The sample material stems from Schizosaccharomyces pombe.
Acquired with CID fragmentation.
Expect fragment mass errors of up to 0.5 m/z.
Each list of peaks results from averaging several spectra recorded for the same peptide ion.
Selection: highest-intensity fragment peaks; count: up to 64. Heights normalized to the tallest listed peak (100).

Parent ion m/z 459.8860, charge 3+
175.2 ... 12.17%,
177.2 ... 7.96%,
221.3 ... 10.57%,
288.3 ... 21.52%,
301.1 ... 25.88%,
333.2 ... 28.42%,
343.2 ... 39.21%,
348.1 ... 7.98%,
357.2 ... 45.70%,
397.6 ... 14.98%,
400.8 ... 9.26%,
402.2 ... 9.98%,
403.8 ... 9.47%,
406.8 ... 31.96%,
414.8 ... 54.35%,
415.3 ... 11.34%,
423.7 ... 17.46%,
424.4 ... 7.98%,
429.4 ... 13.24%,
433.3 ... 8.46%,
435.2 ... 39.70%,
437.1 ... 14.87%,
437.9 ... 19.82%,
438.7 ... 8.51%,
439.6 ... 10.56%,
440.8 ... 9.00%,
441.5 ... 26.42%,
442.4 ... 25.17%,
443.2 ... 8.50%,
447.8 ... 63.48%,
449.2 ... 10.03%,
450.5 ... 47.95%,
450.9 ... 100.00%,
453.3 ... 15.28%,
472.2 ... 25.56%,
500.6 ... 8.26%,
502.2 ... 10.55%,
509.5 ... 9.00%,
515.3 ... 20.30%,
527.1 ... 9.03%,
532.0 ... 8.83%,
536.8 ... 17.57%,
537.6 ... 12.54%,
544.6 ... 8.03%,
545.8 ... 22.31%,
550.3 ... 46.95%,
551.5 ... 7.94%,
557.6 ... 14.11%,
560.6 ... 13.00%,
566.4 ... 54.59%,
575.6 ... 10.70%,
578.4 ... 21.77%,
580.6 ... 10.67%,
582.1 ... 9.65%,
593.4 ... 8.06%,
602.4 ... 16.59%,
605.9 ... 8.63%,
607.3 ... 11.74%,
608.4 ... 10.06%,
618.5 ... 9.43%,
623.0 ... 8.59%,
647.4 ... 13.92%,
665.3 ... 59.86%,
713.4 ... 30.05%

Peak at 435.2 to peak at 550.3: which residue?
gap=115.1; residue=aspartate (D); residue mass=115.0

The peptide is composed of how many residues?
The peptide is 11 residues long.

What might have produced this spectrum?
VHEEAFDDFLR - 99%

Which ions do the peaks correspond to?
175.2,y1
288.3,y2
333.2,y5^2+
357.2,b6^2+
406.8,y6^2+
414.8,b7^2+
435.2,y3
472.2,b8^2+
545.8,b9^2+
550.3,y4
566.4,b5
602.4,b10^2+
665.3,y5
713.4,b6

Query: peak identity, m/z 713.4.
Identity of m/z 713.4: b6 - the first 6 residues (VHEEAF), charge 1+.

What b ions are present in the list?
b5, b6, b7, b8, b9 and b10.